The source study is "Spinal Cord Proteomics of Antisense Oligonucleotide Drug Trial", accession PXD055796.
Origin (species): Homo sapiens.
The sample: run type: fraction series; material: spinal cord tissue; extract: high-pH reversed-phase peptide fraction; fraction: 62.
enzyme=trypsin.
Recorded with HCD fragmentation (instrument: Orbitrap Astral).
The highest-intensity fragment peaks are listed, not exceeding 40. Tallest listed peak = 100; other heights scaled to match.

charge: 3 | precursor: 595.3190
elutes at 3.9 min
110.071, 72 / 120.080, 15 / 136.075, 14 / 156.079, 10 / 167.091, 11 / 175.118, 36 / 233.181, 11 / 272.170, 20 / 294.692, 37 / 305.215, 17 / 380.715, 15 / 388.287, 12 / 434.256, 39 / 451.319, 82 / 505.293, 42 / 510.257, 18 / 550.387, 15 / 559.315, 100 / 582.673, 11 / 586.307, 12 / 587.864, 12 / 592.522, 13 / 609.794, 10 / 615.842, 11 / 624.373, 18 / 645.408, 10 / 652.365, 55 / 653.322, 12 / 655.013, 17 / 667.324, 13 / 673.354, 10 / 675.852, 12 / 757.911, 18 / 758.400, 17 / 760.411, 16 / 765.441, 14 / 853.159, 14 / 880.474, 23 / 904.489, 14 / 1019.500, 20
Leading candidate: (tmtpro)-EAFLN(deam)GSDGHK(tmtpro), 99%
Mods: a TMTpro tag on the N-terminus, deamidation on N5 and a TMTpro tag on K11
Theoretical neutral mass: 1782.9398 Da
Mass error: -2.6 ppm
Matched intensity: 56%
Bonds covered: 9 of 10
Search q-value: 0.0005
Protein: Cell adhesion molecule 4 (CADM4, Q8NFZ8)
Neutral mass: 1782.935 Da
Order not fixed by the main ion series: G6-S7
Ions assigned:
110.071	imm(H)
120.080	imm(F)
294.692	y2^2+
305.215	whole tag
380.715	y4^2+
434.256	b1
451.319	y1
505.293	b2
510.257	y7^2+
624.373	a3
645.408	y3
652.365	b3
667.324	b10^2+
675.852	y10^2+
765.441	b4
880.474	b5
904.489	y6
1019.500	y7